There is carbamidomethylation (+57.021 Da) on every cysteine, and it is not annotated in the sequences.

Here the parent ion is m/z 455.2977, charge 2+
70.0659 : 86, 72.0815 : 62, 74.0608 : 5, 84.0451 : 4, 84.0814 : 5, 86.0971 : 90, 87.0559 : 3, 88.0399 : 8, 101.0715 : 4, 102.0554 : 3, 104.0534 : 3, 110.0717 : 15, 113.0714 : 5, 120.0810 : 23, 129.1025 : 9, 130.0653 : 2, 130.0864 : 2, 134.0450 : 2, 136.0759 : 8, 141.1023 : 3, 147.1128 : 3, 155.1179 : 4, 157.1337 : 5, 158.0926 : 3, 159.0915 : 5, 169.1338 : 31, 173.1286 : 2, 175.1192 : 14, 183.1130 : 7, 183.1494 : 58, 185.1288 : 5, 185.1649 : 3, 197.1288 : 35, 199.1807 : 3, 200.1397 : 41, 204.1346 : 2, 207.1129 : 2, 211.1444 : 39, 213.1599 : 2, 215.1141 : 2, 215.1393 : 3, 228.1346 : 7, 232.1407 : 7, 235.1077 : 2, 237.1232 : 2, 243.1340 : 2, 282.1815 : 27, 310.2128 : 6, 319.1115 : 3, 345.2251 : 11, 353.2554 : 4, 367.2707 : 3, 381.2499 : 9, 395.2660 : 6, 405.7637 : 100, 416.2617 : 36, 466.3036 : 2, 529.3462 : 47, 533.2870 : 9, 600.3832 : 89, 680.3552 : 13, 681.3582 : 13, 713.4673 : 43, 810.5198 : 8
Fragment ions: 175.1192 y1 +R, 232.1407 y2 +G, 345.2251 y3 +L, 416.2617 y4 +A, 529.3462 y5 +L, 600.3832 y6 +A, 713.4673 y7 +L, 810.5198 y8 +P, 405.7637 y8++, 197.1288 b2 +VP, 310.2128 b3 +L, 381.2499 b4 +A, 158.0926 y1-NH3, 215.1141 y2-NH3, 169.1338 a2, 353.2554 a4, 157.1337 LA-CO internal, 183.1494 PL-CO internal, 185.1288 LA internal, 211.1444 PL internal, 282.1815 PLA internal, 395.2660 PLAL internal, 466.3036 PLALA internal, 70.0659 immonium P, 72.0815 immonium V, 86.0971 immonium L/I
Top candidate: VPLALALGR (prob. 0.99)
Mods: none | Theoretical neutral mass: 908.5807 Da | Precursor mass error: +0.1 ppm | Bonds covered: 8 of 8 | Measured neutral mass: 908.581 Da

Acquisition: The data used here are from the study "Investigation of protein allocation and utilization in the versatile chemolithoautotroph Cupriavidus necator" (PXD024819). Organism: Cupriavidus necator H16. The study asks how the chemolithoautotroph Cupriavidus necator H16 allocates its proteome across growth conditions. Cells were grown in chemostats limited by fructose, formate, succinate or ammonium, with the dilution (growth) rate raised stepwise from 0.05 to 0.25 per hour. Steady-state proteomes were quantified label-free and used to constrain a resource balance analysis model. Conditions of this sample: strain: H16 (DSM 428); genome: GCA_000009285.2; material: whole cells; setting: chemostat steady state; medium: minimal medium, ammonium limitation (fructose carbon source); dilution rate: 0.25 per hour. Digest: trypsin. Which instrument and fragmentation? Q Exactive HF and HCD.